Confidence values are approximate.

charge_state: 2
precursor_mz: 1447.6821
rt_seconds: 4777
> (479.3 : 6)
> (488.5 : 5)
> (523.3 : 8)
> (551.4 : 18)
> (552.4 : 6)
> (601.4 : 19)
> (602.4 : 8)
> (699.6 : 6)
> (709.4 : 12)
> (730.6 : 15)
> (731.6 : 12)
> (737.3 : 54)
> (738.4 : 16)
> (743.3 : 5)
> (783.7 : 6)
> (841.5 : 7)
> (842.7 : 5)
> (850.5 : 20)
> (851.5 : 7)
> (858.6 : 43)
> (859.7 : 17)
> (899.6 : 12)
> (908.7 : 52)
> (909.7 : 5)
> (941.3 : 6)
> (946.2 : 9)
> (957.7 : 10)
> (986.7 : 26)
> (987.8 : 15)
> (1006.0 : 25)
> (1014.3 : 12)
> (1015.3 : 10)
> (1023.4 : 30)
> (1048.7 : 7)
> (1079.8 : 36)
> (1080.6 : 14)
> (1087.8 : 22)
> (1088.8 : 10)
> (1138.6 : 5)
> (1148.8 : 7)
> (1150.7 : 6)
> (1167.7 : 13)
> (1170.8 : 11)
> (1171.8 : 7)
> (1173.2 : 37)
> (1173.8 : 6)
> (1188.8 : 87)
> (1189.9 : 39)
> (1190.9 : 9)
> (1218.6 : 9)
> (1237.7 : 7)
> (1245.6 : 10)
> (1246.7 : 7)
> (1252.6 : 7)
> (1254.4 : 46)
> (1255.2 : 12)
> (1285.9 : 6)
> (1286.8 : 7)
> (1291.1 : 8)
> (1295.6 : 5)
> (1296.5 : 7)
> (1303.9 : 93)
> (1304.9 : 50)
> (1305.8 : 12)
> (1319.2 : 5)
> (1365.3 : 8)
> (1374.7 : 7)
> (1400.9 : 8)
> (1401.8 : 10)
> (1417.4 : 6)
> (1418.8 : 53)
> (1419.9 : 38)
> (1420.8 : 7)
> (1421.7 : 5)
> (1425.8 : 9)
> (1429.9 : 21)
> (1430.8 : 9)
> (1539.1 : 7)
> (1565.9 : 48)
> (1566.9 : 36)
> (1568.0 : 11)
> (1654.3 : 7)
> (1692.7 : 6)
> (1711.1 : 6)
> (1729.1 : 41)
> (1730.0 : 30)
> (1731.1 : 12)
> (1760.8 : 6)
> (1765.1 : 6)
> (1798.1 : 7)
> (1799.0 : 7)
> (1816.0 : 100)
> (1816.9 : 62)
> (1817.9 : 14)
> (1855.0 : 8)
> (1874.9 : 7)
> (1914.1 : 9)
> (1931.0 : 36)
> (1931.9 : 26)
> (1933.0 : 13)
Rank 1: [Gln->pyro-Glu]-QFEYWLNDSYFDDTTKQELLSIR
Match probability: 99%
Runners-up: none
PTMs: cyclisation to pyroglutamate on the N-terminus
Precursor mass error: +1.7 ppm
Backbone bonds with an ion: 17 of 22
Protein: Phosphoglucomutase (SAMN02745229_04039, A0A1M6G7G0)
Location: 7-29
Species: Butyrivibrio fibrisolvens
Order not shown by the fragments: Q1-E3, L20-R23
Identified fragments: 488.5 y4, 601.4 y5, 730.6 y6, 858.6 y7, 986.7 y8, 1087.8 y9, 1188.8 y10, 1303.9 y11, 1418.8 y12, 1565.9 y13, 783.7 y13^2, 1729.1 y14, 1816.0 y15, 908.7 y15^2, 1931.0 y16, 1023.4 y17^2, 1079.8 y18^2, 1254.4 y20^2, 551.4 b4, 737.3 b5, 850.5 b6, 841.5 y7-NH3, 1170.8 y10-H2O, 1285.9 y11-H2O, 1286.8 y11-NH3, 1400.9 y12-H2O, 1401.8 y12-NH3, 1711.1 y14-H2O, 1798.1 y15-H2O, 899.6 y15-H2O^2, 1914.1 y16-NH3, 1014.3 y17-H2O^2, 523.3 a4, 709.4 a5, 1138.6 a9, 552.4 b4 iso1, 602.4 y5 iso1, 738.4 b5 iso1, 851.5 b6 iso1, 859.7 y7 iso1, 987.8 y8 iso1, 1088.8 y9 iso1, 1189.9 y10 iso1, 1304.9 y11 iso1, 1419.9 y12 iso1, 1566.9 y13 iso1, 1730.0 y14 iso1, 1816.9 y15 iso1, 1931.9 y16 iso1

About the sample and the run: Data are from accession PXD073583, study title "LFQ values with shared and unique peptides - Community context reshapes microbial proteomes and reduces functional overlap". Proteolysis: trypsin. Frag. method: CID. Fragments were measured at unit resolution, so match them within 0.5 m/z.